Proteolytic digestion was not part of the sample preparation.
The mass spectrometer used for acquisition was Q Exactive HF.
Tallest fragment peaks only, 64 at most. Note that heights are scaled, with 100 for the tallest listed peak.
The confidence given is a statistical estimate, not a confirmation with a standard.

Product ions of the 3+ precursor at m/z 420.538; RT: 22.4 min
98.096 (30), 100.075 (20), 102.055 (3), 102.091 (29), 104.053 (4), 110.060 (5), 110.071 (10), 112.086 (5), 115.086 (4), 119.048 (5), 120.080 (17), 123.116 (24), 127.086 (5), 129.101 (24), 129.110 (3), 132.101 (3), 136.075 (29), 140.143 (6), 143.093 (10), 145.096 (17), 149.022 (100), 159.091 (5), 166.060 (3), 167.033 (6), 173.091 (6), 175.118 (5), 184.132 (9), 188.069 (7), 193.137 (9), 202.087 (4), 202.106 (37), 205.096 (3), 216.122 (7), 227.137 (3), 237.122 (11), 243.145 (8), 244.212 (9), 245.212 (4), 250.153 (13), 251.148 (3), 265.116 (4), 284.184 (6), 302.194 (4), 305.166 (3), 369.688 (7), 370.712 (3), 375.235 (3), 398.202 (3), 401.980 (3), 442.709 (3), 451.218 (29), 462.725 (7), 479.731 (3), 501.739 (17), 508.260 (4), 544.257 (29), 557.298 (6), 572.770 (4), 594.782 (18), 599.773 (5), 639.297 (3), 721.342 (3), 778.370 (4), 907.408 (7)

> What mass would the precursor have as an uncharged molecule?
Subtract 1.00728 from the m/z and multiply the result by 3: 1258.592 Da.

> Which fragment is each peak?
205.10 = y1 +W | 508.26 = y3 +FR | 639.30 = y4 +M | 398.20 = y5²⁺ +R | 462.73 = y6²⁺ +E | 544.26 = y7²⁺ +Y | 594.78 = y8²⁺ +T | 173.09 = b2 +AT | 778.37 = y5-NH3 | 907.41 = y6-NH3 | 145.10 = a2 | 102.06 = immonium E | 104.05 = immonium M | 112.09 = immonium R-NH3 | 120.08 = immonium F | 136.08 = immonium Y | 159.09 = immonium W

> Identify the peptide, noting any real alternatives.
ATYERMFRW (very strong, 99%)